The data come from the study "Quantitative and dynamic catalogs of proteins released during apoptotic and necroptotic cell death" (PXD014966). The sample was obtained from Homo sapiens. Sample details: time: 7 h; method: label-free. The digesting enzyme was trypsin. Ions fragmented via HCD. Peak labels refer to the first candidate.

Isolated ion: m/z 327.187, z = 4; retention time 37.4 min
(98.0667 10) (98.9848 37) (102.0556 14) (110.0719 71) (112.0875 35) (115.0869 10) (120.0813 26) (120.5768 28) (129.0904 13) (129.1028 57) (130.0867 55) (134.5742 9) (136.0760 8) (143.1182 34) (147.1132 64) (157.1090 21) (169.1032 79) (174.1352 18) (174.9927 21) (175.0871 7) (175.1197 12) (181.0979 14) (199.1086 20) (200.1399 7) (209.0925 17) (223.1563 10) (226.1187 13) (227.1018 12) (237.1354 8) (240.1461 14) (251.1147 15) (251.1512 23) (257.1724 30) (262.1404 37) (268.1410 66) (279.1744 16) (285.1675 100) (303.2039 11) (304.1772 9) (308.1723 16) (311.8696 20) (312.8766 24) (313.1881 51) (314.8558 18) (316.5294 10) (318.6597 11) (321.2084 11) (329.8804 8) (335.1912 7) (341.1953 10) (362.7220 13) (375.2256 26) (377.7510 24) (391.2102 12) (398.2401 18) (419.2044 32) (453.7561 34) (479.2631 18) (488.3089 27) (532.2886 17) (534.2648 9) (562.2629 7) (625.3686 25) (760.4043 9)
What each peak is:
147.1132 → y1
262.1404 → y2
375.2256 → y3
488.3089 → y4
625.3686 → y5
313.1881 → y5++
362.7220 → y6++
398.2401 → y7++
341.1953 → y9+++
285.1675 → b2
129.1028 → y1-H2O
130.0867 → y1-NH3
453.7561 → y8-H2O++
268.1410 → b2-NH3
134.5742 → b2-NH3++
257.1724 → a2
199.1086 → internal PE-CO
209.0925 → internal PE-H2O
223.1563 → internal HL-CO
226.1187 → internal QP
227.1018 → internal PE
237.1354 → internal VH
251.1512 → internal HL
308.1723 → internal AVH
479.2631 → internal HLLD
534.2648 → internal PEAVH
102.0556 → immonium E
110.0719 → immonium H
112.0875 → immonium R-NH3
Proposed sequence: RQPEAVHLLDK
Match confidence: confident, 99%
Next best: n/a
Modified residues: none | Formula: C57H96N18O17 | Share of listed intensity explained: 59% | From protein: Nuclear pore complex protein Nup205 (NUP205, Q92621) | Organism: Homo sapiens